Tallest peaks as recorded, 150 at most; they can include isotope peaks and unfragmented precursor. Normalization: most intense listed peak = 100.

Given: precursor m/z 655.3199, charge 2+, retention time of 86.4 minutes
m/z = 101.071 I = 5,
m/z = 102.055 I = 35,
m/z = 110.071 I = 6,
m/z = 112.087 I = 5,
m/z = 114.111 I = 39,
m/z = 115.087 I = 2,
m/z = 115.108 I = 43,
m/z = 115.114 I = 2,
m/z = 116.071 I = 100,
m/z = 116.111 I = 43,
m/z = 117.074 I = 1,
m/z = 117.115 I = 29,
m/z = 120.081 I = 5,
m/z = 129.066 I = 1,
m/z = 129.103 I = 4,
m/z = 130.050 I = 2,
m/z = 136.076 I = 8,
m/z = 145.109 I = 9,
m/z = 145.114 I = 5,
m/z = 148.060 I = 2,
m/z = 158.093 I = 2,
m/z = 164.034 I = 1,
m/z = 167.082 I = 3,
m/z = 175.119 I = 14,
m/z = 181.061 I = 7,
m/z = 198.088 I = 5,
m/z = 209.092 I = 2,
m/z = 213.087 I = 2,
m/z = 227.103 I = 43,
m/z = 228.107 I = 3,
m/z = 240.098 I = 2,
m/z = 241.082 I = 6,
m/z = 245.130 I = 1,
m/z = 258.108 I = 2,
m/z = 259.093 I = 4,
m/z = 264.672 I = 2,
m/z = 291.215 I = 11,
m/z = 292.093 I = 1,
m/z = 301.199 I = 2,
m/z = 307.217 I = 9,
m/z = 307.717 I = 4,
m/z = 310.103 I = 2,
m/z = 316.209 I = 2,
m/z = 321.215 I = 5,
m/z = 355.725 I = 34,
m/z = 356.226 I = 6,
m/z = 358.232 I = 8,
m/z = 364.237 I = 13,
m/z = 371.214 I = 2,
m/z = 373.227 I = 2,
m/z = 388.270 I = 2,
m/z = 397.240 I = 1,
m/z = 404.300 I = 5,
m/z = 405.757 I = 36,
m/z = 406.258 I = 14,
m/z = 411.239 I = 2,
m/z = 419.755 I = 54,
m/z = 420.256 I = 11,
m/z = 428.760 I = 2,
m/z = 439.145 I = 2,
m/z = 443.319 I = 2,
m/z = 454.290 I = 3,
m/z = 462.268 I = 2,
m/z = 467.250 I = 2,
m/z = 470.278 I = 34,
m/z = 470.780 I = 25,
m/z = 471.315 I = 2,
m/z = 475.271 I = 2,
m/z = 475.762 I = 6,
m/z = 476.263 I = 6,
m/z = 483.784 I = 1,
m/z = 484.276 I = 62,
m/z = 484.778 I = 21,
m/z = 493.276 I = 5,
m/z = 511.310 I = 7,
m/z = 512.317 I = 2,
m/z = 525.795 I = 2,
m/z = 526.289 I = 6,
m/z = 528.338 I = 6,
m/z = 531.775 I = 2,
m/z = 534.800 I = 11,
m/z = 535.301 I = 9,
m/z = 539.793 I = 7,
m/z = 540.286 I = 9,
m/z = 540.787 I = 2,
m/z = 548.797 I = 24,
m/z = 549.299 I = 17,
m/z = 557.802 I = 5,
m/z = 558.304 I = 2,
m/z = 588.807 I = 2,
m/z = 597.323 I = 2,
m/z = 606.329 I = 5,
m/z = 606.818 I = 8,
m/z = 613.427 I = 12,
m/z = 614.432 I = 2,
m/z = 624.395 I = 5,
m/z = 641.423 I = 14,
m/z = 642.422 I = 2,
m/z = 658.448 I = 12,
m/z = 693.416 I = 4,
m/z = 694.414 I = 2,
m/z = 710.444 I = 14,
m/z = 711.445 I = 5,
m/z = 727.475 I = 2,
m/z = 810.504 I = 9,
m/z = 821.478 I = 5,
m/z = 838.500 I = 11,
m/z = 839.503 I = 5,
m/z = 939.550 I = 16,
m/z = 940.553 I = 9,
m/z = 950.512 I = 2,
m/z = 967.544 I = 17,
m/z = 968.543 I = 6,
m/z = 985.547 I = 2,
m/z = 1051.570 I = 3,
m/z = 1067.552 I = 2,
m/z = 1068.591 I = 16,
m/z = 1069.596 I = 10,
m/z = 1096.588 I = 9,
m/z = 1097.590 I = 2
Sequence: [+144.1021]-GRLGLS[+79.9663]QEEP
Confidence: very strong, 99%
PTMs: an iTRAQ 4-plex tag on the N-terminus and phosphorylation on S6 | Molecular formula: C49[13C]3H89N15[15N]O21P | Mass error: +4.2 ppm | Matched intensity: 55% | Species: Mus musculus | Neutral mass: 1308.625 Da
Annotation: 358.232: b_2 | 471.315: b_3 | 528.338: b_4 | 641.423: b_5 | 321.215: b_5²⁺ | 227.103: y_2-H2O | 454.290: b_3-NH3 | 511.310: b_4-NH3 | 624.395: b_5-NH3 | 710.444: b_6-H3PO4 | 355.725: b_6-H3PO4²⁺ | 838.500: b_7-H3PO4 | 419.755: b_7-H3PO4²⁺ | 967.544: b_8-H3PO4 | 484.276: b_8-H3PO4²⁺ | 1096.588: b_9-H3PO4 | 548.797: b_9-H3PO4²⁺ | 443.319: a_3 | 613.427: a_5 | 606.329: p-H3PO4²⁺ | 240.098: int QE-H2O | 241.082: int EE-H2O | 258.108: int QE | 259.093: int EE | 101.071: immonium Q | 102.055: immonium E | 112.087: immonium R-NH3 | 145.109: whole tag | 114.111: reporter ion | 115.108: reporter ion | 115.114: reporter ion | 116.111: reporter ion | 117.115: reporter ion | 228.107: y_2-H2O 13C | 356.226: b_6-H3PO4²⁺ 13C | 420.256: b_7-H3PO4²⁺ 13C | 484.778: b_8-H3PO4²⁺ 13C | 512.317: b_4-NH3 13C | 549.299: b_9-H3PO4²⁺ 13C | 614.432: a_5 13C | 642.422: b_5 13C | 711.445: b_6-H3PO4 13C | 839.503: b_7-H3PO4 13C | 968.543: b_8-H3PO4 13C | 1097.590: b_9-H3PO4 13C

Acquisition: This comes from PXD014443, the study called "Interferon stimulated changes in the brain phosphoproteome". Species: Mus musculus. Sample conditions: material: primary astrocytes; extract: singly phosphorylated peptides; fraction: 2. Cleaved with trypsin. Mass spectrometer used: Q Exactive.